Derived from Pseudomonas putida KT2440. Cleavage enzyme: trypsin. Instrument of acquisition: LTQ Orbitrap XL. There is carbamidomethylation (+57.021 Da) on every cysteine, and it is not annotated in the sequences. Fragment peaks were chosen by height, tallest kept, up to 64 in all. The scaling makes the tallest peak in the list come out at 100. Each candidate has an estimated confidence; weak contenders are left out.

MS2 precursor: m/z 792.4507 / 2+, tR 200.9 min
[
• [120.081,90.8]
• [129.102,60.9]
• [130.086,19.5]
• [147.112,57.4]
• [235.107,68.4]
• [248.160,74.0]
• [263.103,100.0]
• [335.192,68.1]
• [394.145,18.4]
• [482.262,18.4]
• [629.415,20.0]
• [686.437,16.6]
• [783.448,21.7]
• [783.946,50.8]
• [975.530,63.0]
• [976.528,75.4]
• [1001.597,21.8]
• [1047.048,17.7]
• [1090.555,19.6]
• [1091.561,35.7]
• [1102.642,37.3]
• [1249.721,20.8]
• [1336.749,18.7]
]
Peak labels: immonium F 120.081 | y1-H2O 129.102 | y1-NH3 130.086 | y1 147.112 | int(FS) 235.107 | y2 248.160 | y3 335.192 | y4 482.262 | b5 629.415 | b6 686.437 | precursor-H2O(2+) 783.448 | precursor-NH3(2+) 783.946 | b9 1001.597 | b10 1102.642 | b11 1249.721 | b12 1336.749
Putative peptide: RVILFGPFATFSTK (prob. 99%)
Mods: none; Chemical formula: C77H118N18O18; Monoisotopic mass: 1582.8871 Da; Mass error: -0.2 ppm; Matched intensity: 67%; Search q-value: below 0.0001; Protein match: Probable malate:quinone oxidoreductase 2 (mqo2, Q88NF9); Residues: 316-329; Species: Pseudomonas putida; Residues whose order the peaks leave open: R1-F5, P7-A9